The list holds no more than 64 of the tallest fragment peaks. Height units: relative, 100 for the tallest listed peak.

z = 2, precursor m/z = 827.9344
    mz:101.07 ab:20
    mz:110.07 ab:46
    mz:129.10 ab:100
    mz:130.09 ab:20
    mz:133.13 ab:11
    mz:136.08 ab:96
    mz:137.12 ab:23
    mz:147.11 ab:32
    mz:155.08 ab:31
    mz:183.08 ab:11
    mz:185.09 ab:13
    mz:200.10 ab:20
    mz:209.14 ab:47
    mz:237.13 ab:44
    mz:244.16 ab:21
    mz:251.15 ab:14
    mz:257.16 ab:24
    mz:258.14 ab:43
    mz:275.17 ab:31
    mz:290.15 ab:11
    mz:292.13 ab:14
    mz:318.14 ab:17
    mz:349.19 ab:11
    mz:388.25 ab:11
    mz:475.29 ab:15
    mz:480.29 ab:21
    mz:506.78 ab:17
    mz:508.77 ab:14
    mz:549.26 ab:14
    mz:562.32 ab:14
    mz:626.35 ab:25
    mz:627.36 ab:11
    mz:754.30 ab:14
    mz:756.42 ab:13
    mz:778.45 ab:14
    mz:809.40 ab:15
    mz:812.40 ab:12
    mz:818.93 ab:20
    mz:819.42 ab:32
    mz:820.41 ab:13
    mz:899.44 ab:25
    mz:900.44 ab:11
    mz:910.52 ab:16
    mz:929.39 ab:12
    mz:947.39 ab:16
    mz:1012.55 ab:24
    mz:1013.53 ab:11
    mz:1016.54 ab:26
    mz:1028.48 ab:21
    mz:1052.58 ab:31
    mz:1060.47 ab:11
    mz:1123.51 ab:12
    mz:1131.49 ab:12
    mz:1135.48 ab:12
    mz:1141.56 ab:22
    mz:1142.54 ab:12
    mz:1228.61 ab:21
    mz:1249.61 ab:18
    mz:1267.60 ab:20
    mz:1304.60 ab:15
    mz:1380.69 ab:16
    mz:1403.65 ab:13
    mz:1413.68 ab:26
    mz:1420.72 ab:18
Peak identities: 129.10 (y1-H2O), 136.08 (Imm-Y), 258.14 (y2-NH3), 147.11 (y1), 819.42 (parent-NH3 2+), 275.17 (y2), 1413.68 (y13), 899.44 (y8), 257.16 (y2-H2O), 1141.56 (y10), 1028.48 (y9), 1228.61 (y11), 818.93 (parent-H2O 2+), 101.07 (Imm-Q), 1267.60 (b12), 130.09 (y1-NH3), 1249.61 (b12-H2O), 1380.69 (b13), 475.29 (y4), 562.32 (y5), 756.42 (b7), 812.40 (y7), 388.25 (y3)
Match: KLGQSIESSYSSIQK 0.99
Elemental formula: C71H119N19O26
Intensity explained: 47%
Backbone bonds with an ion: 11 of 14
Neutral mass: 1653.854 Da

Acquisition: The sample under study is from Homo sapiens. enzyme=trypsin. Fragmentation method: HCD.